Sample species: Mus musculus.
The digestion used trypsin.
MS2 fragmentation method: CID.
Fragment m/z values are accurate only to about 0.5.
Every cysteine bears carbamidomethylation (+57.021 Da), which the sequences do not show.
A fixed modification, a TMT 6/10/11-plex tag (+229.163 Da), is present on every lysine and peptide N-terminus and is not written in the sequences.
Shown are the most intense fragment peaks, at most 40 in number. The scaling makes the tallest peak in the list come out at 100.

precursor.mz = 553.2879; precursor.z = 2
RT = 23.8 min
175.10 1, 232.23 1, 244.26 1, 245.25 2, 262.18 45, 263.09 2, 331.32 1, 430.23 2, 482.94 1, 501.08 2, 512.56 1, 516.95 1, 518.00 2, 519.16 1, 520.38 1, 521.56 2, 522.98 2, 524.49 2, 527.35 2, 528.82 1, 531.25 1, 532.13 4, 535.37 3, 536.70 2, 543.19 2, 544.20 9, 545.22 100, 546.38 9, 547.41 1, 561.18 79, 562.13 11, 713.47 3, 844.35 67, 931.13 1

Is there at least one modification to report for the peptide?
No modifications to list.

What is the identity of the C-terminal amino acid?
Arginine, symbol R.

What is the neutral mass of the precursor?
The m/z less the proton mass (1.00728), all multiplied by 2, is 1104.561 Da.

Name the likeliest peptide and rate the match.
TVDPSDSR - almost certain, 99%

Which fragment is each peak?
175.10 is y1, 262.18 is y2, 561.18 is y5, 545.22 is b3, 844.35 is b6, 245.25 is y2-NH3, 546.38 is b3 isotope, 562.13 is y5 isotope